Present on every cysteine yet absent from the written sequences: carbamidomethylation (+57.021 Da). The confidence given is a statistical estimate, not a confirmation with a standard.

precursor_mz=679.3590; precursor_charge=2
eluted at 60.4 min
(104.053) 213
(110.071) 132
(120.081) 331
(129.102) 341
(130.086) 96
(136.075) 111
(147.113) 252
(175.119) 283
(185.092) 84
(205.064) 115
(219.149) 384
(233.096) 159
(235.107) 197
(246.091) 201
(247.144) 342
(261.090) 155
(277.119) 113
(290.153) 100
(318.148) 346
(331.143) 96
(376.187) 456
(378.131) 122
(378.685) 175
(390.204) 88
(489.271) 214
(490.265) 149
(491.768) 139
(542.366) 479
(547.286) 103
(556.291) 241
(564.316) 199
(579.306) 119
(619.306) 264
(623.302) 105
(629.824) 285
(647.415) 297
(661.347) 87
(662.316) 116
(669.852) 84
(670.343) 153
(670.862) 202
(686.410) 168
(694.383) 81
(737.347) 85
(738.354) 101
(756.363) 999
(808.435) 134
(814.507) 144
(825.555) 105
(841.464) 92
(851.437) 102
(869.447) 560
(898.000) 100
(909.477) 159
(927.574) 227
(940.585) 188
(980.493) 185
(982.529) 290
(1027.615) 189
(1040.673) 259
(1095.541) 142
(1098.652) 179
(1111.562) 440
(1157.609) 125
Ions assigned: 110.071 = Imm-H, 120.081 = Imm-F, 175.119 = y(1), 219.149 = a(2), 247.144 = b(2), 277.119 = internal FE, 376.187 = b(3), 378.685 = y(6)²⁺, 390.204 = internal FEL, 489.271 = b(4), 490.265 = y(4), 491.768 = y(8)²⁺, 547.286 = y(9)-H2O²⁺, 556.291 = y(9)²⁺, 619.306 = y(5), 629.824 = y(10)²⁺, 738.354 = y(6)-H2O, 756.363 = y(6), 851.437 = y(7)-H2O, 869.447 = y(7), 982.529 = y(8)
Candidates, best first:
1) VFELIHEESVR, probability 99%
Modified residues: none; Calculated monoisotopic mass: 1356.7038 Da; Precursor error: -0.2 ppm; Intensity explained: 44%; Cleavages seen: 8 of 10; Measured neutral mass: 1356.703 Da; Stretches of unproven order: E8-V10

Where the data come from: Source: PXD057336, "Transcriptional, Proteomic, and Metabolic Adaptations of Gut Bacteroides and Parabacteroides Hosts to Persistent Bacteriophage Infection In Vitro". Protease used: trypsin. Acquired on Orbitrap Exploris 480 with HCD.